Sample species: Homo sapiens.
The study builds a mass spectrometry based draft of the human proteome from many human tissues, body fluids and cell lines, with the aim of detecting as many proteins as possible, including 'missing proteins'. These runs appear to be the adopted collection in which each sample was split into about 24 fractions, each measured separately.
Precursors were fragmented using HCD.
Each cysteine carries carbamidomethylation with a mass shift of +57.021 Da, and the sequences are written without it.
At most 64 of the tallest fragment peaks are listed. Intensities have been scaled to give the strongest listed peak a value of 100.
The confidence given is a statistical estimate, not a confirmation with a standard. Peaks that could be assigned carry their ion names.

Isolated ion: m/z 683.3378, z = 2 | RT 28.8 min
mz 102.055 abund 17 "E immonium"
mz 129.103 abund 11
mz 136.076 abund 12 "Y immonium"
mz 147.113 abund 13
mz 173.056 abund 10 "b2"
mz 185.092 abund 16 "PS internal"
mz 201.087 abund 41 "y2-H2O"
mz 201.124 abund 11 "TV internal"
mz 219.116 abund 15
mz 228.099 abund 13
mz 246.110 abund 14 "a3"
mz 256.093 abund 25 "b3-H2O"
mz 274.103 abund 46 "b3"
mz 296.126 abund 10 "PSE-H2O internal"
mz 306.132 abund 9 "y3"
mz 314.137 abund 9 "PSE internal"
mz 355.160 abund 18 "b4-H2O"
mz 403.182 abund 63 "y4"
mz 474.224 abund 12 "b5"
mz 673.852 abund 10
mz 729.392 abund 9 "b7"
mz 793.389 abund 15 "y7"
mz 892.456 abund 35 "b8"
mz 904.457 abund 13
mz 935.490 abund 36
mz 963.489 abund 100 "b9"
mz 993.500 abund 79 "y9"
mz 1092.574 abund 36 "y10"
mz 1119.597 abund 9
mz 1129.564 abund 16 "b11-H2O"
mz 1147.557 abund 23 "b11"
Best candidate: DGTVTVRYAPSEA
Confidence: near certain
Share of listed intensity explained: 84% | Cleavages seen: 10 of 12 | From protein: Filamin-A (FLNA, P21333) | Location: 1825-1837 | Protein's organism: Homo sapiens | Order taken from the database: D1-G2, E12-A13